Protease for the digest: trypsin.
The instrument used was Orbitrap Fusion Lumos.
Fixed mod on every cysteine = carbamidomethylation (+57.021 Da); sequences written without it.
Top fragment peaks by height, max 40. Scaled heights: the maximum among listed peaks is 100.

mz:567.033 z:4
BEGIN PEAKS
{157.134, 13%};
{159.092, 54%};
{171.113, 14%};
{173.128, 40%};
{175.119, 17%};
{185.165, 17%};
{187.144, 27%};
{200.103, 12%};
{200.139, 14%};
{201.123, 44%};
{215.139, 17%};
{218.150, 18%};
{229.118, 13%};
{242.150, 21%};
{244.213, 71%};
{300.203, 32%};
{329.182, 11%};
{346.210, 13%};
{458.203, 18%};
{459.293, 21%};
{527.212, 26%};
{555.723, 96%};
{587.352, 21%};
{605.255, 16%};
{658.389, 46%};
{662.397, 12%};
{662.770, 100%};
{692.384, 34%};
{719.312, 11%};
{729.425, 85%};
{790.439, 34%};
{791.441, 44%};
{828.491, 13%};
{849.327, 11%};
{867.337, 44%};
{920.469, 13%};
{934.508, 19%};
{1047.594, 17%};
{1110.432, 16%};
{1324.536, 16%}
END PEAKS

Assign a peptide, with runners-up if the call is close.
HFHDNSEWGVDLVAAQLQAK, almost certain

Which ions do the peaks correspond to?
- 662.770: b11^2
- 555.723: b9^2
- 729.425: y7
- 159.092: immonium W
- 658.389: y6
- 201.123: y2-NH3
- 867.337: b7
- 527.212: b8^2
- 587.352: y5
- 459.293: y4
- 242.150: internal QL
- 218.150: y2
- 458.203: internal WGVD
- 1110.432: b9
- 605.255: b10^2
- 1324.536: b11
- 171.113: internal VA
- 200.139: y2-H2O
- 346.210: y3
- 229.118: internal DL
- 828.491: y8
- 200.103: internal AQ
- 329.182: y3-NH3
- 849.327: b7-H2O
- 719.312: b12^2